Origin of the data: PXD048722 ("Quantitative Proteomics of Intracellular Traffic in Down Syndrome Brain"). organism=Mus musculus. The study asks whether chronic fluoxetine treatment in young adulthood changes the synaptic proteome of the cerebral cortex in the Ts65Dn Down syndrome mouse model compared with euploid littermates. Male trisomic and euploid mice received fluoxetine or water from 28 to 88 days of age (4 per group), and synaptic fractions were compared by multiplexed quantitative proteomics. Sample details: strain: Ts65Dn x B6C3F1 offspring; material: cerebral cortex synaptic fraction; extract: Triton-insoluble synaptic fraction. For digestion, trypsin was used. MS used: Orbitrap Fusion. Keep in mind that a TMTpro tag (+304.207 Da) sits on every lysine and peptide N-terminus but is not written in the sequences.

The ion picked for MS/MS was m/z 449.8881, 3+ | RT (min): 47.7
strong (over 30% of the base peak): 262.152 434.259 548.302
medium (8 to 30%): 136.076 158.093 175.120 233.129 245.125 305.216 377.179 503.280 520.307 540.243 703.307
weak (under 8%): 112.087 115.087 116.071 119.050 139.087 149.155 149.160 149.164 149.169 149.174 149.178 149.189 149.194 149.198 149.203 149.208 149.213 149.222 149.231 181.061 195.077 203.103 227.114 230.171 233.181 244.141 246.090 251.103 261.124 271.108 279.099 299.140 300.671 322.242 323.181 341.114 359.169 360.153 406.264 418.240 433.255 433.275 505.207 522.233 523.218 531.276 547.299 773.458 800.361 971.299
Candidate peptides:
1) ENPYYDSR	secure
Molecular formula: C53[13C]7H87N13[15N]2O20 | Bond coverage: 7 of 7 | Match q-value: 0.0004 | Order not shown by the fragments: none
Ions assigned:
  112.087 imm. R-NH3
  136.076 imm. Y
  158.093 y1-NH3
  175.120 y1
  233.129 internal-PY-CO
  244.141 y2-H2O
  245.125 y2-NH3
  251.103 internal-YD-CO
  261.124 internal-PY
  262.152 y2
  279.099 internal-YD
  305.216 tag ion
  359.169 y3-H2O
  360.153 y3-NH3
  377.179 y3
  406.264 a1
  434.259 b1
  520.307 a2
  522.233 y4-H2O
  523.218 y4-NH3
  531.276 b2-NH3
  540.243 y4
  548.302 b2
  703.307 y5
  800.361 y6